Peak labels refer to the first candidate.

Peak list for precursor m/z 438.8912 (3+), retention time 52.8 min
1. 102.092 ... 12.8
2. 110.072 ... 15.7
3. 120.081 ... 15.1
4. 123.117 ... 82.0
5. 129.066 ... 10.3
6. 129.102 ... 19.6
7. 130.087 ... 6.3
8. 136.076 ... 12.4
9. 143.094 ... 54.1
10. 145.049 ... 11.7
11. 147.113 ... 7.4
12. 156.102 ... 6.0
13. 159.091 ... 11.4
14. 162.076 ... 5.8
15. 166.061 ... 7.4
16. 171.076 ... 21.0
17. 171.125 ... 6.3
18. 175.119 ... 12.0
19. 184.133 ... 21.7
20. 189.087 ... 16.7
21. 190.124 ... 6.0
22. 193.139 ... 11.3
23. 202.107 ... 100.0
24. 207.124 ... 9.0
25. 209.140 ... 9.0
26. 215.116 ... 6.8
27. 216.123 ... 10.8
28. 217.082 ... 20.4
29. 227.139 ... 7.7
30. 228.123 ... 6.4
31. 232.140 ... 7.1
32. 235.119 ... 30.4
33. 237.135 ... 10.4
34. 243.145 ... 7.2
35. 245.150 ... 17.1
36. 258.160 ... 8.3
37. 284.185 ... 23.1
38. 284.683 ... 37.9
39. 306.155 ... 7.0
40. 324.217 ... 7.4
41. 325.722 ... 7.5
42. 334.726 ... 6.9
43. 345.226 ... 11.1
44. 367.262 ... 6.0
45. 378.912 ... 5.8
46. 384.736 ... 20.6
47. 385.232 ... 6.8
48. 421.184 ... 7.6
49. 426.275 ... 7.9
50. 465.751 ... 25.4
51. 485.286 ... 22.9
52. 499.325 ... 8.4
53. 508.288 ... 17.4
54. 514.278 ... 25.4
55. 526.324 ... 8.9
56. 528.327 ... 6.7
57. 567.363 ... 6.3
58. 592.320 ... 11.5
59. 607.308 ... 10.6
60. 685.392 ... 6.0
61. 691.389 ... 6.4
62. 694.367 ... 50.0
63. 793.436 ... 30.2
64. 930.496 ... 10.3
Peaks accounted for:
175.119 → y1 +R
232.140 → y2 +G
345.226 → y3 +L
508.288 → y4 +Y
694.367 → y5 +W
793.436 → y6 +V
930.496 → y7 +H
465.751 → y7++
514.278 → y8++ +P
607.308 → y10++ +DA
217.082 → b2 +TD
215.116 → y2-NH3
189.087 → a2
306.155 → int. APH
421.184 → int. DAPH
110.072 → H immonium
136.076 → Y immonium
159.091 → W immonium
Shortlist:
1. TDAPHVWYLGR | 0.99
Chemical formula: C61H87N17O16
Theoretical neutral mass: 1313.6517 Da
Explained intensity: 29%
Cleavages seen: 10 of 10
Source protein: Uncharacterized protein (Esi_0176_0024, D8LGR0)
Organism: Ectocarpus siliculosus
Observed mass: 1313.652 Da
Order not fixed by the main ion series: none

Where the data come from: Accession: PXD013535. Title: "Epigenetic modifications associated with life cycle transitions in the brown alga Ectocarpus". Sample: Ectocarpus siliculosus. Conditions of this sample: strain: Ec32; material: histones from isolated nuclei; extract: acid-extracted histones, SDS-PAGE gel band, protease digest. Protein digestion was performed with trypsin. The fragmentation method was HCD, and the measurements were made on Q Exactive HF-X.